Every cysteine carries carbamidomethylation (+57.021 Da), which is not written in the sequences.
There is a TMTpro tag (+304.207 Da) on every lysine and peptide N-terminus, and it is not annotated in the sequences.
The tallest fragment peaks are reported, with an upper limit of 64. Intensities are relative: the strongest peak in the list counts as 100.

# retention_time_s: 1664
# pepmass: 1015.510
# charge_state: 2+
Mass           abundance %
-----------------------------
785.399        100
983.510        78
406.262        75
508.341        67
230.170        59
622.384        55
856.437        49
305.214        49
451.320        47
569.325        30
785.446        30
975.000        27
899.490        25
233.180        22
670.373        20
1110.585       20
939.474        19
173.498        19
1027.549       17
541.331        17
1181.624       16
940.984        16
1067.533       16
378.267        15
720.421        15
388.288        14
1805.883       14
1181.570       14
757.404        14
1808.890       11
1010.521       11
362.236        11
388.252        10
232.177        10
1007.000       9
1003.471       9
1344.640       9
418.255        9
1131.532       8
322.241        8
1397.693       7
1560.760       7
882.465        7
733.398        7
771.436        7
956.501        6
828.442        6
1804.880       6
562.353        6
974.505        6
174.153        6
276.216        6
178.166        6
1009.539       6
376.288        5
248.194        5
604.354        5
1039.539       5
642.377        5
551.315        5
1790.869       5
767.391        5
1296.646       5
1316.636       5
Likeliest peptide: TYTDAM(ox)QNYNGK
Match confidence: 99%
Could also be: n/a
PTMs: oxidation on M6; Theoretical neutral mass: 2029.0072 Da; From protein: Tetraspanin (Tspan7, A0A9K3Y7X8); Residues: 123-134; Organism: Rattus norvegicus; Residues whose order the peaks leave open: none
Peak labels: 305.214 = cleaved tag, 378.267 = a1, 406.262 = b1, 451.320 = y1, 508.341 = y2, 541.331 = a2, 551.315 = b2-18, 569.325 = b2, 622.384 = y3, 642.377 = a3, 670.373 = b3, 757.404 = a4, 767.391 = b4-18, 785.399 = b4, 785.446 = y4, 828.442 = a5, 856.437 = b5, 882.465 = y5-17, 899.490 = y5, 939.474 = b6-64, 983.510 = p-64^2, 1003.471 = b6, 1007.000 = p-17^2, 1010.521 = y6-17, 1027.549 = y6, 1067.533 = b7-64, 1110.585 = y7-64, 1131.532 = b7, 1181.570 = b8-64, 1181.624 = y8-64, 1296.646 = y9-64, 1344.640 = b9-64, 1397.693 = y10-64, 1560.760 = y11-64

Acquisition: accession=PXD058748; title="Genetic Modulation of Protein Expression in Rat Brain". Sample origin: Rattus norvegicus. Sample conditions: material: whole brain. Cleaved with trypsin. Spectra were recorded on Orbitrap Fusion using HCD fragmentation.